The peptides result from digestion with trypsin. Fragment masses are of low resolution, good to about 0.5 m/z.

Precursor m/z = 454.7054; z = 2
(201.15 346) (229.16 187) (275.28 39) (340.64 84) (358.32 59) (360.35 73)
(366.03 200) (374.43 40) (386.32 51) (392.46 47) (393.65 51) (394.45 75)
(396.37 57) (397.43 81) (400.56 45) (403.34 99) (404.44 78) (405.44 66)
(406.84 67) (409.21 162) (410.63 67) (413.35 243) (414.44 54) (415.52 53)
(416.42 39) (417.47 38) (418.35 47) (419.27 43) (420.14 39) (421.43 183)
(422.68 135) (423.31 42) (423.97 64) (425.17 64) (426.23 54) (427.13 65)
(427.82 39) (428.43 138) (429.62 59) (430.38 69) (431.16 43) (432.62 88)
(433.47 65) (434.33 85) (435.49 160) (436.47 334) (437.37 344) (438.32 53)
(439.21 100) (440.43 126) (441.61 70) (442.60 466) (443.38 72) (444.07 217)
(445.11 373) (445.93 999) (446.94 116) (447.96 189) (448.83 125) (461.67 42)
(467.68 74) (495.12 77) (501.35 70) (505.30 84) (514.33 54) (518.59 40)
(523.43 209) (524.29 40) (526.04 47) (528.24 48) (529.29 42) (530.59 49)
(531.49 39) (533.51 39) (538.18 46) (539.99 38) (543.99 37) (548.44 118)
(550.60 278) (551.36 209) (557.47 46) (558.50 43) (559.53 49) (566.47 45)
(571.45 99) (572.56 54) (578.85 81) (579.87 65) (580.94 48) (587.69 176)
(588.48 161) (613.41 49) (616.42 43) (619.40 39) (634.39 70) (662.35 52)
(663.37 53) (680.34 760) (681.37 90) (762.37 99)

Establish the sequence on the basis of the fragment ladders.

A precursor at m/z 454.7054 with charge 2+ means a neutral mass of 907.396 Da.

With a proton (1.007) as the starting point, the b ladder from the N-terminus reads:
b2 229.16: +228.15 = a mass that would fit D + L/I, or E + V, or M + P, or N + N
b3 358.32: +129.16 = E
b4 505.30: +146.98 = perhaps F, or M(+15.99)
b5 634.39: +129.09 = E
b6 762.37: +127.98 = K/Q
Mass difference, last b ion to MH+ minus H2O: 128.02 = K/Q

Putting the steps together: {228.15}E{146.98}E(K/Q)(K/Q). This is not a full sequence.

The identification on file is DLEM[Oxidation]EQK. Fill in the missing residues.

DL weighs 228.111, for the gap of 228.15.
M[Oxidation] weighs 147.035, for the gap of 146.98.
Whole peptide: calculated 907.396 Da, measured 907.396.

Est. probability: 0.99
Matched peaks: a2 at 201.15, b2 at 229.16, y2 at 275.28, b3 at 358.32, y6++ at 397.43, p-H2O++ at 445.93, b4 at 505.30, b5 at 634.39, y5-H2O at 662.35, y5 at 680.34, y5 isotope at 681.37, b6 at 762.37